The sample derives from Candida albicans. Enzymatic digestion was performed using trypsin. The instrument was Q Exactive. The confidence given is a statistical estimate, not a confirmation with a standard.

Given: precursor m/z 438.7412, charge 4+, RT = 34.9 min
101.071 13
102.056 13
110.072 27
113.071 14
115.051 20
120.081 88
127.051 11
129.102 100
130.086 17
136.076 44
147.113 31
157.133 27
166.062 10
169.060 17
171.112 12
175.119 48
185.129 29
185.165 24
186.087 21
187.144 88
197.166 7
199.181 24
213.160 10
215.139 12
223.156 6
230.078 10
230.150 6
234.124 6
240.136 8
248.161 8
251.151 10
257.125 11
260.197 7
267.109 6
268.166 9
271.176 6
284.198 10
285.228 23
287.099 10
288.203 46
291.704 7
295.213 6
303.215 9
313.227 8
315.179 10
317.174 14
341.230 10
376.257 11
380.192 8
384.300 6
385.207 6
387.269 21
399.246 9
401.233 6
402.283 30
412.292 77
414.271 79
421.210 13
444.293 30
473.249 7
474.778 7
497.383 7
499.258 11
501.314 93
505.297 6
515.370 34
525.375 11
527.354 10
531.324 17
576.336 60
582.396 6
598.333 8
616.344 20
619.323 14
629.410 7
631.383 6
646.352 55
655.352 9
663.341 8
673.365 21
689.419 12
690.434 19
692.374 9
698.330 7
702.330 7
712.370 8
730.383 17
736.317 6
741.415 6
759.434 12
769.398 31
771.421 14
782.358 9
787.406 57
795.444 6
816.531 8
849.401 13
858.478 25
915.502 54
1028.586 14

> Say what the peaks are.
[(147.113, "y1 +K"), (248.161, "y2 +T"), (376.257, "y3 +K"), (505.297, "y4 +E"), (576.336, "y5 +A"), (689.419, "y6 +I"), (769.398, "y13^2+"), (215.139, "b2 +TI"), (129.102, "y1-H2O"), (130.086, "y1-NH3"), (230.150, "y2-H2O"), (385.207, "b7-H2O^2+"), (187.144, "a2"), (102.056, "immonium E"), (120.081, "immonium F")]

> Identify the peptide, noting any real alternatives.
- TIIKESDEFIAEKTK [99%]
Probably mixed in: KALVIGGGDGGVLR (3+, m/z 437.93): y1 175.119, y2 288.203, y3 387.269, b4 412.292, y4 444.293, y5 501.314, b5 525.375, b6 582.396, y6 616.344, y7 673.365, y8 730.383, y9 787.406